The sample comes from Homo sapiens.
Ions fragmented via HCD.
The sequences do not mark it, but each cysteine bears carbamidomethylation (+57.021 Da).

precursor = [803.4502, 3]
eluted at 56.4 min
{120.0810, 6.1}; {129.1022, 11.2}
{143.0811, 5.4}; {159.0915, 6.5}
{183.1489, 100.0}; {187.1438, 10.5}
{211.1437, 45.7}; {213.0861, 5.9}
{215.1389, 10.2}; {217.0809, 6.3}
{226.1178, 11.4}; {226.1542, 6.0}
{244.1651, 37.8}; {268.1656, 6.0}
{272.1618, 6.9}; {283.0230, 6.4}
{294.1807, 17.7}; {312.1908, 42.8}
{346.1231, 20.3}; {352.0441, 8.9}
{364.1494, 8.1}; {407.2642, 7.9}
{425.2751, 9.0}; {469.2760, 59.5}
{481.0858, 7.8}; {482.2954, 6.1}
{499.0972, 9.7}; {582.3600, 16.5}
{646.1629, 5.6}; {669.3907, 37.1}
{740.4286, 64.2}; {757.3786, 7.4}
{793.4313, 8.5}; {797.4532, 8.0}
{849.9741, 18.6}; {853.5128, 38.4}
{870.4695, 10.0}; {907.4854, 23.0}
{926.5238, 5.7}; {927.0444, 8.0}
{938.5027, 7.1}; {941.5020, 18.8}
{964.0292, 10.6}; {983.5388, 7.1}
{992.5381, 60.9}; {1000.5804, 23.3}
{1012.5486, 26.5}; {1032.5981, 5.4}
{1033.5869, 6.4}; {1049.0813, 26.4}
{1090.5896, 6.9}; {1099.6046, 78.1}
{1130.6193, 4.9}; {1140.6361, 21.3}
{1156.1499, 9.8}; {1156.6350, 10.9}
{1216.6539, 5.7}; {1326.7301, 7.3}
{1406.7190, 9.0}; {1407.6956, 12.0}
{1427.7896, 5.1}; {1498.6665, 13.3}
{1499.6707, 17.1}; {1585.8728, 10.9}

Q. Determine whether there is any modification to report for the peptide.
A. No.

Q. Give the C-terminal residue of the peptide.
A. Aspartate, symbol D.

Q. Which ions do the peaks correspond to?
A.
346.1231: y3
757.3786: y7
870.4695: y8
941.5020: y9
1012.5486: y10
1140.6361: y11
1326.7301: y13
1427.7896: y14
1585.8728: y16
793.4313: y16²⁺
849.9741: y17²⁺
907.4854: y18²⁺
964.0292: y19²⁺
992.5381: y20²⁺
1049.0813: y21²⁺
1099.6046: y22²⁺
1156.1499: y23²⁺
211.1437: b2
312.1908: b3
425.2751: b4
482.2954: b5
983.5388: y20-H2O²⁺
1090.5896: y22-H2O²⁺
294.1807: b3-H2O
407.2642: b4-H2O
183.1489: a2
797.4532: parent-H2O³⁺
143.0811: internal-AA
187.1438: internal-IT-CO
213.0861: internal-PD
215.1389: internal-IT
272.1618: internal-TLG

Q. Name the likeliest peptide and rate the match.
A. {"PITLGIDLGTTSVKAALLRAAPDD": 0.99}

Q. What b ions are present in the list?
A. b2, b3, b4 and b5.